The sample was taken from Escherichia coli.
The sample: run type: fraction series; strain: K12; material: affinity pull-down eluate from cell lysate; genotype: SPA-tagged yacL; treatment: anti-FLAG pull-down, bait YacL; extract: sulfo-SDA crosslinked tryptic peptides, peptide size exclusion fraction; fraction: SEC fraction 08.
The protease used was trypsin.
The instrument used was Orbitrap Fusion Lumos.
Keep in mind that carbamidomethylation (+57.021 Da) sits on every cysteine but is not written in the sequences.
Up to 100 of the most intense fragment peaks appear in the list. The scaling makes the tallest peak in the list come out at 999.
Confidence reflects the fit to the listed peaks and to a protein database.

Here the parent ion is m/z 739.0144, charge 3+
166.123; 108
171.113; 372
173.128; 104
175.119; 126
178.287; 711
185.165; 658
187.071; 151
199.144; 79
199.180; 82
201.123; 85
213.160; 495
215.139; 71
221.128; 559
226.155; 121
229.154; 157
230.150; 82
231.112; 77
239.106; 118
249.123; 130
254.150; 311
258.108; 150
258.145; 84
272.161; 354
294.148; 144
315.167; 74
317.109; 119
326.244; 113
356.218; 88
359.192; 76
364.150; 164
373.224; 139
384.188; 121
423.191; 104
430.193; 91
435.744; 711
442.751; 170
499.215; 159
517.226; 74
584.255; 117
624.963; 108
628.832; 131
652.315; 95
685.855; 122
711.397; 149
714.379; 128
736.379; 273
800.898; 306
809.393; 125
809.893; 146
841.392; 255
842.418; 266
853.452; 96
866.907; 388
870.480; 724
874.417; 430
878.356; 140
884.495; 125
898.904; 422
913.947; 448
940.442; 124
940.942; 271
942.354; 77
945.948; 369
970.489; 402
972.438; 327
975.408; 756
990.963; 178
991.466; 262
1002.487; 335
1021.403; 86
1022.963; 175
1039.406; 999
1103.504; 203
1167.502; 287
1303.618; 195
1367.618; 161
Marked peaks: 294.148: y2 +M[Oxidation]K, 423.191: y3 +E, 942.354: y8, 1039.406: y9 +P, 1167.502: y10 +K, 584.255: y10(2+), 1367.618: y12 +SI, 841.392: y16(2+), 898.904: y17(2+) +D, 972.438: y18(2+) +F, 1022.963: y19(2+) +T, 171.113: b2 +GL, 272.161: b3 +T, 230.150: y2-CH4SO, 359.192: y3-CH4SO, 878.356: y8-CH4SO, 975.408: y9-CH4SO, 1021.403: y9-H2O, 1103.504: y10-CH4SO, 1303.618: y12-CH4SO, 809.393: y16-CH4SO(2+), 866.907: y17-CH4SO(2+), 940.442: y18-CH4SO(2+), 990.963: y19-CH4SO(2+), 254.150: b3-H2O, 628.832: b13-NH3(2+), 736.379: b15-H2O(2+), 258.145: int GIS, 315.167: int SGGI, 317.109: int DSGG, 364.150: int TFD, 809.893: y16-CH4SO(2+)+i, 940.942: y18-CH4SO(2+)+i, 991.466: y19-CH4SO(2+)+i
Interpretation: GLTFDSGGISIKPSEGMDEM[Oxidation]K (confidence 0.98)
PTMs: oxidation on M20; Elemental formula: C93H151N23O35S2; Calculated mass: 2214.0184 Da; Share of listed intensity explained: 45%; Protein match: Cytosol aminopeptidase (pepA, P68768); Protein positions: 271-291; Neutral mass: 2214.021 Da; Order not fixed by the main ion series: G1-L2, S6-I9, S10-I11, S14-D18, M20-K21